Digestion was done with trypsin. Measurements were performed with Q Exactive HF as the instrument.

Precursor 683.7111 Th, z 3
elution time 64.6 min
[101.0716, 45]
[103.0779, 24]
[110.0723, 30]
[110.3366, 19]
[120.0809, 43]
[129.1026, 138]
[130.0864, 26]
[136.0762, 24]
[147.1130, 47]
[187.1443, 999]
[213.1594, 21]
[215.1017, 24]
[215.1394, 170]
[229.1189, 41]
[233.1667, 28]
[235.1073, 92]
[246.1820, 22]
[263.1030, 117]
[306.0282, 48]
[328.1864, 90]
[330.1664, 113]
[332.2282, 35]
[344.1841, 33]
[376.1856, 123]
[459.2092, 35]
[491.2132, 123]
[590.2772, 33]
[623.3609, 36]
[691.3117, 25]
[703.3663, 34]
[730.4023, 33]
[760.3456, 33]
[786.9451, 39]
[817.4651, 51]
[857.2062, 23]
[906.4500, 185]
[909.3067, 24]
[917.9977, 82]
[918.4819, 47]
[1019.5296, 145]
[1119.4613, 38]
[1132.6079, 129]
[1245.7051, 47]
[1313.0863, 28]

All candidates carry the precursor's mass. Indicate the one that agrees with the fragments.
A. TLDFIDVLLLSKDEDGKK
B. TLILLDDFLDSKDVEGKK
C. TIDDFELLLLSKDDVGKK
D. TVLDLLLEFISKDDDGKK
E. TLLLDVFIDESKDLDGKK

The answer is A. Matched b and y ions per candidate: 12 for A, 4 for B, 5 for C, 2 for D and 5 for E.

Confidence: 0.99
Fragment ions: a2 (187.1443) | y8 (906.4500) | b2 (215.1394) | y9 (1019.5296) | y1-H2O (129.1026) | y10 (1132.6079) | internal DFID (491.2132) | internal LDF (376.1856) | internal DF (263.1030) | b3 (330.1664) | internal DF-CO (235.1073) | internal IDV (328.1864) | y16(2+) (917.9977) | y11 (1245.7051) | y1 (147.1130) | F immonium (120.0809) | internal LD (229.1189) | y14(2+) (786.9451) | y11(2+) (623.3609) | y3 (332.2282) | y13(2+) (730.4023) | y1-NH3 (130.0864) | internal DV (215.1017) | internal VL (213.1594)